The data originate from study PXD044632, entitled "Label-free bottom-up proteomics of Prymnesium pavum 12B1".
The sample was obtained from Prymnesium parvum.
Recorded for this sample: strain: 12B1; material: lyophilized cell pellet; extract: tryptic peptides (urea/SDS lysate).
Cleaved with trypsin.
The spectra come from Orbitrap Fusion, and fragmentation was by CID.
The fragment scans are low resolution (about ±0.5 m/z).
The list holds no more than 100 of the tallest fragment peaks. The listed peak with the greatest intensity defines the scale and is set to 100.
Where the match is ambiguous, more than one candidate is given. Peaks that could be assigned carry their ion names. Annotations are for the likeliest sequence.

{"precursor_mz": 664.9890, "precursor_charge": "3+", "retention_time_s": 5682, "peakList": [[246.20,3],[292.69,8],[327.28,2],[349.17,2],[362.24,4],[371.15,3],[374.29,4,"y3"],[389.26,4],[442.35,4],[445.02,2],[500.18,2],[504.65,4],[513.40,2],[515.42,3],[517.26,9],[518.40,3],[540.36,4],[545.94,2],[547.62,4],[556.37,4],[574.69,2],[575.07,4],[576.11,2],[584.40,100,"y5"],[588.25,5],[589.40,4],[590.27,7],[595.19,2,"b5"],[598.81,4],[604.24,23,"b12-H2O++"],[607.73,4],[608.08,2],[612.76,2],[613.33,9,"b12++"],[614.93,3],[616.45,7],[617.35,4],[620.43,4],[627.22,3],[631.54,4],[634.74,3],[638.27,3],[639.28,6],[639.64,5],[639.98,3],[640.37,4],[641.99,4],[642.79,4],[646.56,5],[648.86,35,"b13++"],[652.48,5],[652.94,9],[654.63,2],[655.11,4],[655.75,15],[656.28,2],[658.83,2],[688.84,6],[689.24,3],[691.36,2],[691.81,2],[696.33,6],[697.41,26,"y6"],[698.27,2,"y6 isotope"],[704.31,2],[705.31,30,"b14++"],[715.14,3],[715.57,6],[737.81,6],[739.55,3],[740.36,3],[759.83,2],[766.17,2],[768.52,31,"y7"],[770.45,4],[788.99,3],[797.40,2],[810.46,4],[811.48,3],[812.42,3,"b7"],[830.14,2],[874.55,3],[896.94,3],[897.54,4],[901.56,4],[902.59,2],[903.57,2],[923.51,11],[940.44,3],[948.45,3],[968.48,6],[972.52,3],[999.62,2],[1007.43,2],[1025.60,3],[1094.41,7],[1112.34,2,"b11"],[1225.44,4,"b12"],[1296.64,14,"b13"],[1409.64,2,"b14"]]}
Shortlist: {"TFC[+57.0215]DAGC[+57.0215]GVGSLAIPLAQR": 0.98}
Modified residues: carbamidomethylation on C3 and carbamidomethylation on C7
Bond coverage: 7 of 18
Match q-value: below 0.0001
Taxon: Prymnesium parvum
Neutral mass: 1991.945 Da
Order not shown by the fragments: T1-A5, G6-C7, G8-S11, P15-L16, A17-R19